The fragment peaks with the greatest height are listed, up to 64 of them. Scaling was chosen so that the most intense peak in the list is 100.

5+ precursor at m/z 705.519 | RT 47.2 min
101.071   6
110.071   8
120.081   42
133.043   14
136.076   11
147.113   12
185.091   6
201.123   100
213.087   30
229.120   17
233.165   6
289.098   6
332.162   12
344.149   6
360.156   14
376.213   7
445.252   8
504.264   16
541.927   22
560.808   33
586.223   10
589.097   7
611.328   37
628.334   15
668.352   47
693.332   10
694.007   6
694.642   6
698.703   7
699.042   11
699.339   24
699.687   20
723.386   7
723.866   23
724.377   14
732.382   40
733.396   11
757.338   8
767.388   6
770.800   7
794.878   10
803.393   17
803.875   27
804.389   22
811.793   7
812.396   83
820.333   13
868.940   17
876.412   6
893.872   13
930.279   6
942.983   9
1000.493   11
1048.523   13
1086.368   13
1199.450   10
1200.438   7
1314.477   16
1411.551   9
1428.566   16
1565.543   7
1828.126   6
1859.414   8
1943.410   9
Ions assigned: y1 +K = 147.113 | y8^2+ = 504.264 | y9^2+ +L = 560.808 | y10^2+ +T = 611.328 | y11^2+ +N = 668.352 | y12^2+ +Q = 732.382 | y13^2+ +C(cam) = 812.396 | y13^3+ = 541.927 | y14^2+ +I = 868.940 | y17^2+ +PDF = 1048.523 | y17^3+ = 699.339 | b2 +ID = 229.120 | b12 = 1428.566 | y12-H2O^2+ = 723.386 | y12-NH3^2+ = 723.866 | y13-H2O^2+ = 803.393 | y13-NH3^2+ = 803.875 | b12-NH3 = 1411.551 | a2 = 201.123 | internal PD-CO = 185.091 | internal PD = 213.087 | internal C(cam)Q = 289.098 | internal PDF = 360.156 | imm(Q) = 101.071 | imm(H) = 110.071 | imm(F) = 120.081 | imm(C(cam)) = 133.043
Best hit: IDEC(cam)ESGIHNC(cam)LPDFIC(cam)QNTLGSFRC(cam)RPK
Conf.: 0.90
Modifications: carbamidomethylation on C4, carbamidomethylation on C11, carbamidomethylation on C17 and carbamidomethylation on C26 | Formula: C147H231N45O48S4 | Monoisotopic mass: 3522.5901 Da | Matched intensity: 66% | Source protein: Fibulin-1 (FBLN1, P23142) | Position in protein: 263-291 | Species: Homo sapiens | Residues the ladder does not order: I1-D2, E3-L12, P13-F15, G22-P28

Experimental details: Organism(s): Homo sapiens. Fragmentation technique: HCD.